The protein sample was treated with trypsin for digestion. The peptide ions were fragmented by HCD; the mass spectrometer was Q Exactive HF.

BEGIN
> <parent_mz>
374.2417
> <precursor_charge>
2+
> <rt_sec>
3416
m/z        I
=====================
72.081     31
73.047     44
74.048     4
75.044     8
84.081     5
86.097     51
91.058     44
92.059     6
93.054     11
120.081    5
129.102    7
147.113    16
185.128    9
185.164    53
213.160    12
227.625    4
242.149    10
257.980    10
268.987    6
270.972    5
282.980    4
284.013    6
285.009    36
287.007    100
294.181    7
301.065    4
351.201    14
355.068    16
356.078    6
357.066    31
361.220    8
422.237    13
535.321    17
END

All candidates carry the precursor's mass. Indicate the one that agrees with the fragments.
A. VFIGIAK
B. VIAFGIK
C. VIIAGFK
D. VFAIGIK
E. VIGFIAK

Final answer: C, VIIAGFK. Series b and y, matched ions: 1 for A, 3 for B, 6 for C, 1 for D and 3 for E.

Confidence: very strong
Fragment annotation: 72.081 (immonium V), 84.081 (immonium K-NH3), 86.097 (immonium L/I), 120.081 (immonium F), 129.102 (y1-H2O), 147.113 (y1), 185.164 (a2), 213.160 (b2), 242.149 (int IAG), 294.181 (y2), 351.201 (y3), 422.237 (y4), 535.321 (y5)